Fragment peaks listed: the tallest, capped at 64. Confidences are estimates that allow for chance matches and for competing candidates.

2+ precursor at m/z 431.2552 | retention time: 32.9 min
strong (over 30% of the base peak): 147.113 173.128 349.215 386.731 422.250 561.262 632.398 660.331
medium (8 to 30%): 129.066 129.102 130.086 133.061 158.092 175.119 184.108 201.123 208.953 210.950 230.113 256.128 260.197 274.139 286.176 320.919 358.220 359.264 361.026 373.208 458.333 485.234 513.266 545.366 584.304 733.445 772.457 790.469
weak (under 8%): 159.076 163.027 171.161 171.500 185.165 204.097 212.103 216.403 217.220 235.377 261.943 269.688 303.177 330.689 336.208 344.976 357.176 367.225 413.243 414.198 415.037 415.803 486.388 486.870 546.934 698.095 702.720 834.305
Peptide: AGTSSVVIK
ID confidence: 0.99
Elemental formula: C37H68N10O13
Mass error: -1.0 ppm
Protein: Alpha-2-macroglobulin domain-containing protein (CHLRE_16g677205v5, A0A2K3CVV5)
Neutral mass: 860.496 Da
Residues whose order the peaks leave open: none
Peak annotations: 129.066 (b2); 129.102 (y1-18); 130.086 (y1-17); 147.113 (y1); 159.076 (int. GT); 212.103 (b3-18); 230.113 (b3); 256.128 (int. SSV-18); 260.197 (y2); 274.139 (int. SSV); 286.176 (int. SVV); 358.220 (y7-18^2); 359.264 (y3); 367.225 (y7^2); 373.208 (int. SSVV); 386.731 (y8-18^2); 422.250 (precursor-18^2); 458.333 (y4); 485.234 (b6-18); 545.366 (y5); 584.304 (b7-18); 632.398 (y6); 733.445 (y7); 772.457 (y8-18); 790.469 (y8)

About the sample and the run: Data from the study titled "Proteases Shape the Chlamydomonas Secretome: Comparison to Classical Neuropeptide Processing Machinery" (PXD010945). The analysed material came from Chlamydomonas reinhardtii. Recorded for this sample: material: soluble secretome of mating gametes; extract: SDS-PAGE gel slice, tryptic digest. The digestion used trypsin. The peptides were measured on Orbitrap Fusion.